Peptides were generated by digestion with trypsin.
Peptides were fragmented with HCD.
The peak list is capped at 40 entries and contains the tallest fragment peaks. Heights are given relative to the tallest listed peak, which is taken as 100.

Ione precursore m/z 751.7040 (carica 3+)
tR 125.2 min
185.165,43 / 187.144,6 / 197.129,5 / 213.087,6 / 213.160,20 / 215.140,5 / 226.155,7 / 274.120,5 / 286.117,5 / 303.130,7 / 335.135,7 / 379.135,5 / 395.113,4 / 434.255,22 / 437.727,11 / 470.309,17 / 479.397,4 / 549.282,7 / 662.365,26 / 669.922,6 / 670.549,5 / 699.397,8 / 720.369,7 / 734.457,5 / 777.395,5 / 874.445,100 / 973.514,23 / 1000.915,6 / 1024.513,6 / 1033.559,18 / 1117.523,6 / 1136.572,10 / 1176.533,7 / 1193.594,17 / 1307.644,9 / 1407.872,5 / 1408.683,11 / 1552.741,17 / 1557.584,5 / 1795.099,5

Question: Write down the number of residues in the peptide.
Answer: The peptide has 21 residues.

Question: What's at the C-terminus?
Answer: R = arginine.

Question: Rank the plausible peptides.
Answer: IVGSASWGSTNGYVPDLDKMR
Probability: 99%

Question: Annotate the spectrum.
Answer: 434.255 [y3 +KMR], 549.282 [y4 +D], 662.365 [y5 +L], 777.395 [y6 +D], 874.445 [y7 +P], 437.727 [y7^2], 973.514 [y8 +V], 1136.572 [y9 +Y], 1193.594 [y10 +G], 1307.644 [y11 +N], 1408.683 [y12 +T], 1552.741 [y14 +GS], 213.160 [b2 +IV], 1117.523 [b12], 185.165 [a2], 197.129 [VP internal], 213.087 [PD internal], 274.120 [SW internal], 303.130 [STN internal], 335.135 [NGY internal]

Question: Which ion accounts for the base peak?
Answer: The peak at m/z 874.445 is y7: the last 7 residues (PDLDKMR), charge 1+.

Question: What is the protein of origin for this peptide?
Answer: Outer membrane protein, putative (CT0107, Q8KG61), residues 277 to 297.

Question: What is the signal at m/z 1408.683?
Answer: m/z 1408.683 corresponds to y12, i.e. the last 12 residues (TNGYVPDLDKMR), charge 1+.

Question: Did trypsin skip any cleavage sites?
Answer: Total missed: 1 (after K19).